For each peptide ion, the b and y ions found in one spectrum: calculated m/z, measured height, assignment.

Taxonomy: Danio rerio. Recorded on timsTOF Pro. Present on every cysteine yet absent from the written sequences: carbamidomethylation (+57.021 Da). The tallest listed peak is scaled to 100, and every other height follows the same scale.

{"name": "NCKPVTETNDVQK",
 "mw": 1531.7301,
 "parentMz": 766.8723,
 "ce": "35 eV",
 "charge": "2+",
 "peaks": [[275.081, 100, "b2+"], [275.171, 34, "y2+"], [374.240, 15, "y3+"], [403.176, 52, "b3+"], [489.267, 28, "y4+"], [500.229, 31, "b4+"], [599.297, 38, "b5+"], [603.310, 21, "y5+"], [700.345, 72, "b6+"], [704.357, 51, "y6+"], [829.387, 22, "b7+"], [833.400, 22, "y7+"], [934.448, 24, "y8+"], [1033.516, 31, "y9+"], [1130.569, 40, "y10+"], [1159.505, 23, "b10+"]]}

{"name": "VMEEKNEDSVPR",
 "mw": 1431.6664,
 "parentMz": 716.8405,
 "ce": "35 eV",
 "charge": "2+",
 "peaks": [[231.116, 55, "b2+"], [272.172, 25, "y2+"], [360.159, 39, "b3+"], [371.240, 49, "y3+"], [458.272, 94, "y4+"], [489.201, 82, "b4+"], [573.299, 91, "y5+"], [617.296, 10, "b5+"], [702.342, 61, "y6+"], [731.339, 12, "b6+"], [816.385, 100, "y7+"], [860.382, 27, "b7+"], [944.480, 72, "y8+"], [975.409, 44, "b8+"], [1062.441, 24, "b9+"], [1073.522, 12, "y9+"], [1161.509, 20, "b10+"], [1202.565, 44, "y10+"], [1333.605, 42, "y11+"]]}

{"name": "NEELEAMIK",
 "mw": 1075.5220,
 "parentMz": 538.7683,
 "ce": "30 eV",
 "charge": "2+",
 "peaks": [[244.093, 26, "b2+"], [260.197, 36, "y2+"], [373.135, 38, "b3+"], [391.237, 43, "y3+"], [462.274, 100, "y4+"], [486.219, 12, "b4+"], [591.317, 95, "y5+"], [615.262, 12, "b5+"], [686.299, 25, "b6+"], [704.401, 88, "y6+"], [833.444, 72, "y7+"], [962.486, 12, "y8+"]]}

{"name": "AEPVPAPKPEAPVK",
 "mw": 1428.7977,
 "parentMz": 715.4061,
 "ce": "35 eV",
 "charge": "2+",
 "peaks": [[246.181, 11, "y2+"], [298.140, 25, "b3+"], [343.234, 23, "y3+"], [397.208, 27, "b4+"], [414.271, 27, "y4+"], [494.261, 12, "b5+"], [543.314, 2, "y5+"], [565.298, 13, "b6+"], [640.366, 40, "y6+"], [662.351, 3, "b7+"], [768.461, 14, "y7+"], [790.446, 9, "b8+"], [865.514, 34, "y8+"], [887.499, 21, "b9+"], [936.551, 17, "y9+"], [1016.541, 10, "b10+"], [1033.604, 100, "y10+"], [1087.578, 2, "b11+"], [1132.672, 4, "y11+"], [1229.725, 11, "y12+"], [1283.699, 5, "b13+"]]}

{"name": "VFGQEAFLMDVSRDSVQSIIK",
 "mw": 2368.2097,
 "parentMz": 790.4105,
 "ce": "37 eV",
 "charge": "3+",
 "peaks": [[247.144, 47, "b2+"], [260.197, 32, "y2+"], [304.166, 31, "b3+"], [373.281, 77, "y3+"], [432.224, 17, "b4+"], [460.313, 44, "y4+"], [523.304, 34, "y9++"], [561.267, 14, "b5+"], [588.372, 40, "y5+"], [616.354, 53, "y11++"], [632.304, 13, "b6+"], [673.867, 41, "y12++"], [687.440, 25, "y6+"], [739.388, 57, "y13++"], [774.472, 53, "y7+"], [795.930, 72, "y14++"], [869.464, 51, "y15++"], [904.982, 100, "y16++"], [969.504, 75, "y17++"], [1033.533, 32, "y18++"], [1062.044, 51, "y19++"], [1135.578, 31, "y20++"], [1138.524, 25, "b10+"], [1346.727, 45, "y12+"]]}